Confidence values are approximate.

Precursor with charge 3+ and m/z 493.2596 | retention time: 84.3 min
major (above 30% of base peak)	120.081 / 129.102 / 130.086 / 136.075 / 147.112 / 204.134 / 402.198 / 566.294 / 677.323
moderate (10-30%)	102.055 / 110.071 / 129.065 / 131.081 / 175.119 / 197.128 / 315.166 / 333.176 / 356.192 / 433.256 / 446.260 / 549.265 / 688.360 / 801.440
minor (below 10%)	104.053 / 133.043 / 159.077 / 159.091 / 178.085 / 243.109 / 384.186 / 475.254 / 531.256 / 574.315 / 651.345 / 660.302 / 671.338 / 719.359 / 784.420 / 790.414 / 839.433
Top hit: KGTDFQLNQLEGK
Confidence: 0.99
Molecular formula: C64H104N18O22
Calculated monoisotopic mass: 1476.7573 Da
Error: -0.2 ppm
Explained intensity: 71%
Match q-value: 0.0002
Precursor neutral mass: 1476.757 Da
Stretches of unproven order: K1-D4
Fragment assignments:
147.11	y1+
204.13	y2+
333.18	y3+
446.26	y4+
574.32	y5+
688.36	y6+
801.44	y7+
402.20	b4+
549.27	b5+
677.32	b6+
790.41	b7+
129.10	y1-H2O+
130.09	y1-NH3+
315.17	y3-H2O+
671.34	y6-NH3+
784.42	y7-NH3+
384.19	b4-H2O+
531.26	b5-H2O+
660.30	b6-NH3+
131.08	GT-CO internal
159.08	GT internal
243.11	NQ internal
356.19	QLN internal
102.06	imm(E)
120.08	imm(F)

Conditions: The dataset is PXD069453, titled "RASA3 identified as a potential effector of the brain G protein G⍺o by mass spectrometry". Species sampled: Mus musculus. Sample details: material: whole brain lysate immunoprecipitate; treatment: anti-Gαo IP, GTPγS; dose: 100 µM nucleotide; extract: gel plug in-gel tryptic digest. Cleavage enzyme: trypsin. Acquired on Q Exactive Plus with HCD.